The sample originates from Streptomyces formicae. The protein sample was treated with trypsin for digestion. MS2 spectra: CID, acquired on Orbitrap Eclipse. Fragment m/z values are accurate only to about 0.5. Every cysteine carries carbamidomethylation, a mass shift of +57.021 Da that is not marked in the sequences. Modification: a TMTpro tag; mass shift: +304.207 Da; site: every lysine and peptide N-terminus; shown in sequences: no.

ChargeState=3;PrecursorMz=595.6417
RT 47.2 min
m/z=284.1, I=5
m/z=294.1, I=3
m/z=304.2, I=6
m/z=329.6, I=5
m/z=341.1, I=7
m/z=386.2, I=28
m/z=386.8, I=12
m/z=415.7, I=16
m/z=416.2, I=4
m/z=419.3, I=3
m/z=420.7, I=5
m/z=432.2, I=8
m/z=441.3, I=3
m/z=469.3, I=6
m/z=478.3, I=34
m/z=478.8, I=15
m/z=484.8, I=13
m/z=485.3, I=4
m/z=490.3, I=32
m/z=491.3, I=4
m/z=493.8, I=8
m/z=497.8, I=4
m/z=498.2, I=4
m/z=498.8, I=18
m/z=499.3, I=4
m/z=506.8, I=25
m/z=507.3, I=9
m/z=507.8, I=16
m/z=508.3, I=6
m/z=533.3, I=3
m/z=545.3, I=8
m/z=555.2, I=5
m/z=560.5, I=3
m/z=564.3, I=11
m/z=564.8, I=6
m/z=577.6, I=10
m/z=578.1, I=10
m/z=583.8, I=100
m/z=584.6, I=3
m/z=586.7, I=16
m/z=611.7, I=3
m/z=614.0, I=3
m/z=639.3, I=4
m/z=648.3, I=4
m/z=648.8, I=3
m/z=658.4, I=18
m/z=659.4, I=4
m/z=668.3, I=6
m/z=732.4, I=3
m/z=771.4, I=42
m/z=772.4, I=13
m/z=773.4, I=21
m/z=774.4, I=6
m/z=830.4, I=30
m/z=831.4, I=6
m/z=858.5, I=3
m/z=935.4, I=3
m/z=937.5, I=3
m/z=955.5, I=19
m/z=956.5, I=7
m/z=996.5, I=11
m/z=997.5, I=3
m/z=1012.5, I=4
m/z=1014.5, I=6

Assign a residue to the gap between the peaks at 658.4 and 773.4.
A gap of 115.0 fits aspartate (D), residue mass 115.0.

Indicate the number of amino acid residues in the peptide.
Residue count: 14.

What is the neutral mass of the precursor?
Evaluating 3 × (m/z − 1.00728) gives 1783.903 Da.

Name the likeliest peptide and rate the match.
{"NAPADGPSPELQER": "99%"}

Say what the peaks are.
* 304.2 = y2+
* 386.2 = y6++
* 415.7 = b6++
* 419.3 = b1+
* 432.2 = y3+
* 478.3 = y8++
* 490.3 = b2+
* 491.3 = b2+ isotope
* 506.8 = y9++
* 545.3 = y4+
* 564.3 = y10++
* 648.3 = y12++
* 658.4 = b4+
* 659.4 = b4+ isotope
* 771.4 = y6+
* 772.4 = y6+ isotope
* 773.4 = b5+
* 774.4 = b5+ isotope
* 830.4 = b6+
* 831.4 = b6+ isotope
* 858.5 = y7+
* 937.5 = y8-H2O+
* 955.5 = y8+
* 956.5 = y8+ isotope
* 996.5 = b8-H2O+
* 1012.5 = y9+
* 1014.5 = b8+

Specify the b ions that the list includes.
b1, b2, b4, b5, b6 and b8.